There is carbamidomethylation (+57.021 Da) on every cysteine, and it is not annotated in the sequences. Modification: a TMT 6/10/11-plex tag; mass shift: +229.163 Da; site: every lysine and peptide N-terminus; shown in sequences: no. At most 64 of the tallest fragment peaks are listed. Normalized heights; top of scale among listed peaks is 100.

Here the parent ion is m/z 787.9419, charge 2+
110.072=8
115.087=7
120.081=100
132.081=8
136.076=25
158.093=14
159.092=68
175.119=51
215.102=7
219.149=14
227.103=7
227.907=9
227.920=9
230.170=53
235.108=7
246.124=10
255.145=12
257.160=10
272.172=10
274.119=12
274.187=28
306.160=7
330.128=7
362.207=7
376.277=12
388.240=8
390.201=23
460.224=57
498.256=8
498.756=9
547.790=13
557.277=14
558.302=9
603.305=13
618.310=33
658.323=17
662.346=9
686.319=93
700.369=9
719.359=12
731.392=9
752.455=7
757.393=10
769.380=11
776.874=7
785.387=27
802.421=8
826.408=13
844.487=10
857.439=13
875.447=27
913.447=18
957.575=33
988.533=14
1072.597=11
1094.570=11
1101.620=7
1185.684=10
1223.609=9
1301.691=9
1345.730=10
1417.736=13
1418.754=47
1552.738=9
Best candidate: CLDLGSIIAEVR (near certain, 99%)
Calculated mass: 1573.8701 Da | Mass error: -0.5 ppm | Matched intensity: 31% | Backbone bonds with an ion: 9 of 11 | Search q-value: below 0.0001 | Neutral mass: 1573.869 Da | Order taken from the database: G5-S6, A9-E10
What each peak is: y1-NH3 158.09, y1 175.12, tag ion 230.17, y2-NH3 257.16, y2 274.19, a1 362.21, b1 390.20, b3 618.31, b4 731.39, y8 844.49, b6-H2O 857.44, b6 875.45, y9 957.58, b7 988.53, y10 1072.60, b8 1101.62, y11 1185.68, b10 1301.69

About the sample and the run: Organism(s): Homo sapiens. Sample details: strain: HEK293; material: cell lysate; treatment: anti-myc co-immunoprecipitation (PMP22 bait); extract: anti-myc immunoprecipitate; method: TMT 6-plex, MudPIT LC-MS/MS. Proteins were proteolysed with trypsin. The fragments were produced by HCD.